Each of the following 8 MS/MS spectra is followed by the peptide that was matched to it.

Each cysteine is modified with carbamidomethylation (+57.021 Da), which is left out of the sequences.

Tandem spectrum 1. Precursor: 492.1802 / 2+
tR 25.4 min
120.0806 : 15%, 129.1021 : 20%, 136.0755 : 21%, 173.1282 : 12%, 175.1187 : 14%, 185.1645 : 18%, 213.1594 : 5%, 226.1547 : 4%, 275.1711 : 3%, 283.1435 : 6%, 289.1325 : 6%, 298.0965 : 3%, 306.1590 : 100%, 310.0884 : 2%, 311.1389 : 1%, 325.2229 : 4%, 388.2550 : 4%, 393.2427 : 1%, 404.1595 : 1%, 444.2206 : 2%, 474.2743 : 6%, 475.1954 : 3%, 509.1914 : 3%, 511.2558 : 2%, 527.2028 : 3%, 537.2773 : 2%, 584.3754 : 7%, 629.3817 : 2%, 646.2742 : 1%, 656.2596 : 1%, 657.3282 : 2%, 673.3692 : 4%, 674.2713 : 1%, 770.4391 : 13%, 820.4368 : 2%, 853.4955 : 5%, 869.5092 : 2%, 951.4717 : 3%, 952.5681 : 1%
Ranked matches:
#1 HCQTFCM (prob. 0.90)
Molecular formula: C39H58N12O12S3
Theoretical neutral mass: 982.3459 Da
Cleavages seen: 3 of 6
Order not shown by the fragments: H1-C2, Q3-T4, C6-M7
Labelled peaks: imm. F (120.0806) | b2 (298.0965) | y2 (310.0884) | b4-H2O (509.1914) | b4 (527.2028) | a5 (646.2742) | b5-H2O (656.2596) | b5 (674.2713)

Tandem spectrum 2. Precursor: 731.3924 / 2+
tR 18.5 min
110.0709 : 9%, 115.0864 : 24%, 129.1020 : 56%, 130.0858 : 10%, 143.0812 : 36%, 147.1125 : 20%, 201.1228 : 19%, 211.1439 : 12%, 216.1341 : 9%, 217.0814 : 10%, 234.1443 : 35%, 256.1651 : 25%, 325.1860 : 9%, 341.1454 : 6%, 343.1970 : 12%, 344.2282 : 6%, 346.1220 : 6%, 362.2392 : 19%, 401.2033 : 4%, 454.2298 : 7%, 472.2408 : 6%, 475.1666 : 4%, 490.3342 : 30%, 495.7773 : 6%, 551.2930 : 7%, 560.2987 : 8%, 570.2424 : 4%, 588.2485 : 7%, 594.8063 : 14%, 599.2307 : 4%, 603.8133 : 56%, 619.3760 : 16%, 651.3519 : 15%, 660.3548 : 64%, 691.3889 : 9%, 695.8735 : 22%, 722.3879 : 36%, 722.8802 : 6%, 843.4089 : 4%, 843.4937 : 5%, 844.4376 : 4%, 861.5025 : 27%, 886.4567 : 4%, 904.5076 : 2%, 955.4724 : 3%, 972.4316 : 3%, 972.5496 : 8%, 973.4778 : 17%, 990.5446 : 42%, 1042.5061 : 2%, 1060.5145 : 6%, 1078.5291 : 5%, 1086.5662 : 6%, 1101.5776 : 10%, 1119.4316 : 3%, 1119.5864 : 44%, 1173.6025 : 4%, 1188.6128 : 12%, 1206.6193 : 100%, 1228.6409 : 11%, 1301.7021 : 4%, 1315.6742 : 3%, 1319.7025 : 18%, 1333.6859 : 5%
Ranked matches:
#1 AALSEEELEKKSK (prob. 0.99)
Molecular formula: C62H108N16O24
Theoretical neutral mass: 1460.7722 Da
Cleavages seen: 11 of 12
Order not shown by the fragments: E7-L8
Labelled peaks: a2 (115.0864) | y1-H2O (129.1020) | y1-NH3 (130.0858) | b2 (143.0812) | y1 (147.1125) | int LS (201.1228) | y2-H2O (216.1341) | int SE (217.0814) | y2 (234.1443) | b3 (256.1651) | b4-H2O (325.1860) | b4 (343.1970) | y3-H2O (344.2282) | int SEE (346.1220) | y3 (362.2392) | int ALSE (401.2033) | b5-H2O (454.2298) | b5 (472.2408) | int SEEE (475.1666) | y4 (490.3342) | y8^2 (495.7773) | y9-H2O^2 (551.2930) | y9^2 (560.2987) | y10-H2O^2 (594.8063) | y10^2 (603.8133) | y5 (619.3760) | y11-H2O^2 (651.3519) | y11^2 (660.3548) | y12^2 (695.8735) | precursor-H2O^2 (722.3879) | precursor-NH3^2 (722.8802) | b8 (843.4089) | y7-H2O (843.4937) | y7 (861.5025) | y8 (990.5446) | y9-H2O (1101.5776) | y9 (1119.5864) | y10-H2O (1188.6128) | y10 (1206.6193) | b11 (1228.6409) | y11-H2O (1301.7021) | b12 (1315.6742) | y11 (1319.7025)

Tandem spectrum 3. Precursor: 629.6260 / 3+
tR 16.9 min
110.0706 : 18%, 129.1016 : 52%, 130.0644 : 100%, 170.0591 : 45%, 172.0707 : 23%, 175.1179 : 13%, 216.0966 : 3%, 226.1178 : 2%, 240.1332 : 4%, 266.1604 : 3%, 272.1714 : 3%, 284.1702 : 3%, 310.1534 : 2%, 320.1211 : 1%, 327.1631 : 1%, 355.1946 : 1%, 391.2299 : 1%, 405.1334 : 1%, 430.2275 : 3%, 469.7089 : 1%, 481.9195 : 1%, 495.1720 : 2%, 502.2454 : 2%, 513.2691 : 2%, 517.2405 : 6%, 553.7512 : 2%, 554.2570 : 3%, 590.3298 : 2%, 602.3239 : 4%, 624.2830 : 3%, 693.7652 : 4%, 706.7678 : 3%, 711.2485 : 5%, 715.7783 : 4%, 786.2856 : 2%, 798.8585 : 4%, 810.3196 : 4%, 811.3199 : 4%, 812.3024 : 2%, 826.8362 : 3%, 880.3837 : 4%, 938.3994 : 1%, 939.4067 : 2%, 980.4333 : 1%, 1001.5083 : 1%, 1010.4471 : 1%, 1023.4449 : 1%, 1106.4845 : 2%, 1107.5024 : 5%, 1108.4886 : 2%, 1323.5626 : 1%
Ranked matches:
#1 KYSSVSEPAKVSECCR (prob. 0.90)
Molecular formula: C77H127N23O28S2
Theoretical neutral mass: 1885.8662 Da
Cleavages seen: 6 of 15
Order not shown by the fragments: K1-E7, P8-A9, S12-E13
Labelled peaks: y1 (175.1179) | y7^2 (469.7089) | y3 (495.1720) | y9^2 (553.7512) | y5 (711.2485) | y6 (810.3196) | y6 isotope (811.3199) | y7 (938.3994) | y9 (1106.4845)

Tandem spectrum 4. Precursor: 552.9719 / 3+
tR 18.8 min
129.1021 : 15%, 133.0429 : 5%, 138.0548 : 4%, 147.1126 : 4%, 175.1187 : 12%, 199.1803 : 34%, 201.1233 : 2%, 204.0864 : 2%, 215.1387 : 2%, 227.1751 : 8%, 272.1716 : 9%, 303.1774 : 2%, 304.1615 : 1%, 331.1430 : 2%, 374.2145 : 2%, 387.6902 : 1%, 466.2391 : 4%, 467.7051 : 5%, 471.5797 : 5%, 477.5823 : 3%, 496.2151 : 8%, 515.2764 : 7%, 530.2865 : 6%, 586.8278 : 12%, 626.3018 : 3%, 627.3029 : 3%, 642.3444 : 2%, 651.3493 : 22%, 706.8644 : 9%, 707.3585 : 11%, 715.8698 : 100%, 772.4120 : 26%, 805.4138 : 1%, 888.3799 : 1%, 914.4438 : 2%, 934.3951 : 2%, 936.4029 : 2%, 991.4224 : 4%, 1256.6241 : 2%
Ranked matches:
#1 LIEELKNRQTQER (prob. 0.99)
Molecular formula: C69H121N23O24
Theoretical neutral mass: 1655.8955 Da
Cleavages seen: 8 of 12
Order not shown by the fragments: N7-Q11
Labelled peaks: y1 (175.1187) | a2 (199.1803) | b2 (227.1751) | y2 (304.1615) | y7^2 (466.2391) | y11^3 (477.5823) | y12^3 (515.2764) | y8^2 (530.2865) | y9^2 (586.8278) | y10-H2O^2 (642.3444) | y10^2 (651.3493) | y11-H2O^2 (706.8644) | y11-NH3^2 (707.3585) | y11^2 (715.8698) | y12^2 (772.4120) | y7-NH3 (914.4438)

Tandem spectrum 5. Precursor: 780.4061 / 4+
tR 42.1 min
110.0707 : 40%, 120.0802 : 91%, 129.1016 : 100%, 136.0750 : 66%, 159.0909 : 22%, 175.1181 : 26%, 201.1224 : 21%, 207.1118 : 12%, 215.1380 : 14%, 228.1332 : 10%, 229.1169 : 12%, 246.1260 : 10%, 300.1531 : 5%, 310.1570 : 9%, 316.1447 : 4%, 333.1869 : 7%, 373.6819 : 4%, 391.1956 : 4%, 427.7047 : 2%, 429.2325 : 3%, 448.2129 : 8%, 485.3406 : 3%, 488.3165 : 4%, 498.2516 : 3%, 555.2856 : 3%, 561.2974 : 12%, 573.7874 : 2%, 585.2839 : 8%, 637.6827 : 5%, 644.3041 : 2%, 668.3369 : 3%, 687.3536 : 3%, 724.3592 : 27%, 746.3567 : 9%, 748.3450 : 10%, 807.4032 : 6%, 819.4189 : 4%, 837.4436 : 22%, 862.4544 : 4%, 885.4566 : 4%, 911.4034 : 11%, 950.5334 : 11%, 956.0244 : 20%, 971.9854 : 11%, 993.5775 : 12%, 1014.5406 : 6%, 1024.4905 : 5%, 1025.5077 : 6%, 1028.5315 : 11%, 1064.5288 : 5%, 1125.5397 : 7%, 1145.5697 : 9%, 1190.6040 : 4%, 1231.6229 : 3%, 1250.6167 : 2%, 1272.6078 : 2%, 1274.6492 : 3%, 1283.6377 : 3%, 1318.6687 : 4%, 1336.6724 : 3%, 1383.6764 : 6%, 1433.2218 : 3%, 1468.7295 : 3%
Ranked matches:
#1 VLTDIKADKDQANDGLSSALLILYLDSAR (prob. 0.90)
Molecular formula: C136H228N36O47
Theoretical neutral mass: 3117.6558 Da
Cleavages seen: 10 of 28
Order not shown by the fragments: V1-D4, I5-A19, S27-A28
Labelled peaks: imm. Y (136.0750) | y1 (175.1181) | y3 (333.1869) | b4 (429.2325) | y4 (448.2129) | y5 (561.2974) | y6 (724.3592) | y7 (837.4436) | y8 (950.5334) | b19^2 (971.9854) | b20^2 (1028.5315)

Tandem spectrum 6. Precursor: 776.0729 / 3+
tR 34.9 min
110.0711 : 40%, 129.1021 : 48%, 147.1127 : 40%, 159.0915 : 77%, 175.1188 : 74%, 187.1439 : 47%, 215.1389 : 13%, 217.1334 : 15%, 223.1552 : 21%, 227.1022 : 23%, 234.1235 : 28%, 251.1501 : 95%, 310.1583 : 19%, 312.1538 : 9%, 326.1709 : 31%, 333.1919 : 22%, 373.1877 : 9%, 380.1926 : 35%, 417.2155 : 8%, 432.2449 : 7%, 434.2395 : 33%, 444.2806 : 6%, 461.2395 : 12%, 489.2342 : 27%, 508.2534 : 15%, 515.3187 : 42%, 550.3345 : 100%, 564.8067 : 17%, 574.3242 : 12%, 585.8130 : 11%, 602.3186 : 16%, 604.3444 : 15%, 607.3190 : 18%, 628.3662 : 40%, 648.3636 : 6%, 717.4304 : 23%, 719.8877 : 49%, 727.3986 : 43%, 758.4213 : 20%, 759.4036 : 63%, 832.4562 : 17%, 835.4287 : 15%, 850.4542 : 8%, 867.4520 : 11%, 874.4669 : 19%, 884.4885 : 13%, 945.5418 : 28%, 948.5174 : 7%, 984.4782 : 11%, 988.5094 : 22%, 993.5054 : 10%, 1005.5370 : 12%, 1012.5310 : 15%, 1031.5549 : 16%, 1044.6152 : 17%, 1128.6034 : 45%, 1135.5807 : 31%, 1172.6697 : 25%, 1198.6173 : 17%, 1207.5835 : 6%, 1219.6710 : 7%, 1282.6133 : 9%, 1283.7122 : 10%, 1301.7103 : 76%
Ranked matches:
#1 TLWKHQFAWPFQQPVDAVK (prob. 0.90)
Molecular formula: C113H160N28O26
Theoretical neutral mass: 2325.2059 Da
Cleavages seen: 8 of 18
Order not shown by the fragments: T1-L2, W3-A8, P14-V15, D16-V18
Labelled peaks: imm. H (110.0711) | y1-H2O (129.1021) | y1 (147.1127) | imm. W (159.0915) | a2 (187.1439) | b2 (215.1389) | int PVD (312.1538) | int PFQ (373.1877) | y4 (432.2449) | y10^2 (564.8067) | y6 (628.3662) | b5-H2O (648.3636) | y8-NH3 (867.4520) | y8 (884.4885) | b8 (1012.5310) | y9 (1031.5549) | y10 (1128.6034) | b9 (1198.6173)

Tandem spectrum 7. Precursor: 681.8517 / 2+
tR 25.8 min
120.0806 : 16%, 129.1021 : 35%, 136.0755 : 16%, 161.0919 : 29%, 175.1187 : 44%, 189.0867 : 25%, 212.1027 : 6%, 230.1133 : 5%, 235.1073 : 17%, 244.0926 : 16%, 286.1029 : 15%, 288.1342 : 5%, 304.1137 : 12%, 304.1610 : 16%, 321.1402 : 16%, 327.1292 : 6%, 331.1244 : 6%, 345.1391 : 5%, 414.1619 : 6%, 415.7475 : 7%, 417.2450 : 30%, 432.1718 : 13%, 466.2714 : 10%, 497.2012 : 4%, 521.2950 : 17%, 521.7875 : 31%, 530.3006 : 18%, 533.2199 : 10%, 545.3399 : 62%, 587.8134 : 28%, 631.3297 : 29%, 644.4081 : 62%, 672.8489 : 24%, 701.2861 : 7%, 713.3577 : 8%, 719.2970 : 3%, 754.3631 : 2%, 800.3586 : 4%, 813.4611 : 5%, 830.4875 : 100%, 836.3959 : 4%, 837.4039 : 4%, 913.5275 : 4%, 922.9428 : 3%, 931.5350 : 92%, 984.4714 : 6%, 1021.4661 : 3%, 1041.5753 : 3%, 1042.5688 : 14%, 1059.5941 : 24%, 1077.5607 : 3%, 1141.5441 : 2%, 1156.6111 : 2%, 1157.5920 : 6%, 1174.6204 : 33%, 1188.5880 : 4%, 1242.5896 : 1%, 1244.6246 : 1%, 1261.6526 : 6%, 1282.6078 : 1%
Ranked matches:
#1 TSDQTWVKLER (prob. 0.99)
Molecular formula: C59H95N17O20
Theoretical neutral mass: 1361.6939 Da
Cleavages seen: 10 of 10
Order not shown by the fragments: none
Labelled peaks: a2 (161.0919) | y1 (175.1187) | b2 (189.0867) | int QT-H2O (212.1027) | int QT (230.1133) | int DQ (244.0926) | b3-H2O (286.1029) | int TW (288.1342) | b3 (304.1137) | y2 (304.1610) | int DQT-H2O (327.1292) | int SDQ (331.1244) | int DQT (345.1391) | b4-H2O (414.1619) | y6^2 (415.7475) | y3 (417.2450) | b4 (432.1718) | y7^2 (466.2714) | y8-H2O^2 (521.2950) | y8-NH3^2 (521.7875) | y8^2 (530.3006) | b5 (533.2199) | y4 (545.3399) | y9^2 (587.8134) | y10^2 (631.3297) | y5 (644.4081) | precursor-H2O^2 (672.8489) | b6-H2O (701.2861) | b6 (719.2970) | b7-H2O (800.3586) | y6-NH3 (813.4611) | y6 (830.4875) | y7-H2O (913.5275) | y7 (931.5350) | y8-H2O (1041.5753) | y8-NH3 (1042.5688) | y8 (1059.5941) | y9-H2O (1156.6111) | y9-NH3 (1157.5920) | y9 (1174.6204) | b10 (1188.5880) | y10-NH3 (1244.6246) | y10 (1261.6526)

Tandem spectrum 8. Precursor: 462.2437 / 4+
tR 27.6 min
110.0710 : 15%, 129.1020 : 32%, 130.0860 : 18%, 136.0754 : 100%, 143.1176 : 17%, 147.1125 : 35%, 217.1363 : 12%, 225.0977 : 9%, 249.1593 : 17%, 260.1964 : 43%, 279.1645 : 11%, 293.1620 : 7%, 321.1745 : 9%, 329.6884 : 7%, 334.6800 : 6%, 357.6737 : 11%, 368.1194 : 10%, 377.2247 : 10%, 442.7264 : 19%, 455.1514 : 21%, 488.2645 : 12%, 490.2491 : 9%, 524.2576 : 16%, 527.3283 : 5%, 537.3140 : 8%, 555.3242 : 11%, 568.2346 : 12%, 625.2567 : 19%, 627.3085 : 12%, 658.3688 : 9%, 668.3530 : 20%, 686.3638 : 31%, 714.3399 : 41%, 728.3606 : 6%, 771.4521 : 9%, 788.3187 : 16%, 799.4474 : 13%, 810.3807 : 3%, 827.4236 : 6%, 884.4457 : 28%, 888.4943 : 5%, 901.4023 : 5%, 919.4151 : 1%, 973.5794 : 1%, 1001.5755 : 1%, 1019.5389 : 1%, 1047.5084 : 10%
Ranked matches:
#1 MLRSPTLYGISHDDLK (prob. 0.99)
Molecular formula: C81H132N22O25S
Theoretical neutral mass: 1844.9455 Da
Cleavages seen: 11 of 15
Order not shown by the fragments: M1-S4
Labelled peaks: imm. H (110.0710) | y1-H2O (129.1020) | y1-NH3 (130.0860) | imm. Y (136.0754) | y1 (147.1125) | a2 (217.1363) | int SH (225.0977) | y2 (260.1964) | b5^2 (293.1620) | b6-H2O^2 (334.6800) | y6^2 (357.6737) | int HDD (368.1194) | y8^2 (442.7264) | int SHDD (455.1514) | b4 (488.2645) | y4 (490.2491) | y9^2 (524.2576) | y5 (627.3085) | a6 (658.3688) | b6-H2O (668.3530) | b6 (686.3638) | y6 (714.3399) | a7 (771.4521) | b7 (799.4474) | y7 (827.4236) | y8 (884.4457) | b9 (1019.5389) | y9 (1047.5084)

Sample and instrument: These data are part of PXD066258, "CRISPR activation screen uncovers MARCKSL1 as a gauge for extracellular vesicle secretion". The sample was sourced from Homo sapiens. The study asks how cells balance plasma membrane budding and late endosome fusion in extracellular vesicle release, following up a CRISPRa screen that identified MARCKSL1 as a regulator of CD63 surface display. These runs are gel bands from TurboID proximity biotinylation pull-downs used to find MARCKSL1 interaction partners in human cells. TurboID streptavidin pull-down gel bands; reduction, alkylation, in-gel trypsin digestion. Protease for the digest: trypsin. Fragmentation mode: HCD.